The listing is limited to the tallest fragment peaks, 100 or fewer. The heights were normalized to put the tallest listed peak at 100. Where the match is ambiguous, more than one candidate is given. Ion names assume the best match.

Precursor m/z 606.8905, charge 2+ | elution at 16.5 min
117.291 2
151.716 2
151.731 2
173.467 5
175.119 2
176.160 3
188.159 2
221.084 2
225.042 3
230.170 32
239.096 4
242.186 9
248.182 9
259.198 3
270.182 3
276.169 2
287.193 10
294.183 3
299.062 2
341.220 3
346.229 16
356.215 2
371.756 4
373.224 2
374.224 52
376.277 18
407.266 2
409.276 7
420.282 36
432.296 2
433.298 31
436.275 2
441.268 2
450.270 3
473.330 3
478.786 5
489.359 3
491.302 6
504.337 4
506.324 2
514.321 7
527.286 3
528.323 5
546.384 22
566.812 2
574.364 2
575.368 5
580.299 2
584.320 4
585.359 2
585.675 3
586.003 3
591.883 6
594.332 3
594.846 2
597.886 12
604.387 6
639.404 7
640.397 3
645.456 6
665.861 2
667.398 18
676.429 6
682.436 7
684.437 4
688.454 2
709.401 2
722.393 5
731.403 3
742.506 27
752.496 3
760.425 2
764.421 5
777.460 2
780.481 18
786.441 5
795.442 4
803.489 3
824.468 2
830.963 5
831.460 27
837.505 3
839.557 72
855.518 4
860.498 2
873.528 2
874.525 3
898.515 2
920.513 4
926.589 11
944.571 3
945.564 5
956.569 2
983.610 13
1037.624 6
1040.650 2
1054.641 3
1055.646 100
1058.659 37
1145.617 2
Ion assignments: 230.170 tag ion | 259.198 a1 | 270.182 int VIG | 287.193 b1 | 294.183 int PPV | 346.229 a2 | 356.215 b2-H2O | 371.756 y5^2 | 374.224 b2 | 376.277 y1 | 407.266 int PPVI | 420.282 y6^2 | 433.298 y2 | 546.384 y3 | 597.886 parent-H2O^2 | 639.404 a5 | 645.456 y4 | 667.398 b5 | 742.506 y5 | 780.481 b6 | 837.505 b7 | 839.557 y6 | 926.589 y7
Top hit: (tmt)-GSPPVIGK(tmt) (prob. 0.99)
PTMs: a TMT 6/10/11-plex tag on the N-terminus and a TMT 6/10/11-plex tag on K8
Elemental formula: C50[13C]8H99N11[15N]2O14
Species: Chlamydomonas reinhardtii
Measured neutral mass: 1211.766 Da
Residues whose order the peaks leave open: none

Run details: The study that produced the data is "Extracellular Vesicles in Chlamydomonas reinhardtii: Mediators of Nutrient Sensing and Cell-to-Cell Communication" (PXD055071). The sample was sourced from Chlamydomonas reinhardtii. The study examines extracellular vesicles released by the green microalga Chlamydomonas reinhardtii at different growth stages and under nitrogen depletion. EV proteomes were compared across logarithmic growth, nitrogen depletion and plateau (stationary) stage cultures, each in triplicate. Cells grown in TAP or nitrogen-free TAP under continuous light at 25 °C; extracellular vesicles isolated from culture medium and proteins analysed by LC-MS/MS on an Orbitrap Fusion. The sample: material: extracellular vesicles from culture medium. Proteolytic enzyme: trypsin. Recorded with HCD fragmentation (instrument: Orbitrap Fusion).